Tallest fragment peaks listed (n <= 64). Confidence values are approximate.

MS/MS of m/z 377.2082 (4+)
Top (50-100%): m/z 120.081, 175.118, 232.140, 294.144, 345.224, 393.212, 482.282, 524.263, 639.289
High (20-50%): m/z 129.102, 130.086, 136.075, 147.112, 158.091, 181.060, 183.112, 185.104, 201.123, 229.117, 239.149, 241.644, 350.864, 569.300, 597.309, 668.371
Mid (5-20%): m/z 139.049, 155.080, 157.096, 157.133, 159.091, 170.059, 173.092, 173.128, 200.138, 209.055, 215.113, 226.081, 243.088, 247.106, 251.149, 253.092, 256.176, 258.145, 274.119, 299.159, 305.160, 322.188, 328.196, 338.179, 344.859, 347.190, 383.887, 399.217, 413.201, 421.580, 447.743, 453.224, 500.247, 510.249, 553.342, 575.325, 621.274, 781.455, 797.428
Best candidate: ENLVRPSLDHLGR
P(correct): 0.99
Mass error: -4.9 ppm | Bonds covered: 10 of 12 | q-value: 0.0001 | From protein: SR-related and CTD-associated factor 8 (Scaf8, Q6DID3) | Protein positions: 1067-1079 | Organism: Mus musculus | Residues whose order the peaks leave open: E1-N2, S7-L8
Ions assigned:
  345.22 y3
  232.14 y2
  175.12 y1
  482.28 y4
  241.64 y4++
  350.86 y9+++
  158.09 y1-NH3
  597.31 y5
  797.43 y7
  347.19 y6-NH3++
  383.89 y10+++
  226.08 b2-H2O
  299.16 y5++
  447.74 y8++
  215.11 y2-NH3
  575.33 y10++
  399.22 y7++
  421.58 y11+++
  413.20 internal-PSLD
  328.20 y3-NH3

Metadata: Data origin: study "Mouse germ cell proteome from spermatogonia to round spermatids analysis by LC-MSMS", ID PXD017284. In terms of species, the sample is from Mus musculus. Recorded for this sample: material: male germ cells; fraction: fraction 3. Digestion enzyme: trypsin. The mass spectrometer used was Q Exactive HF, with HCD as the fragmentation method.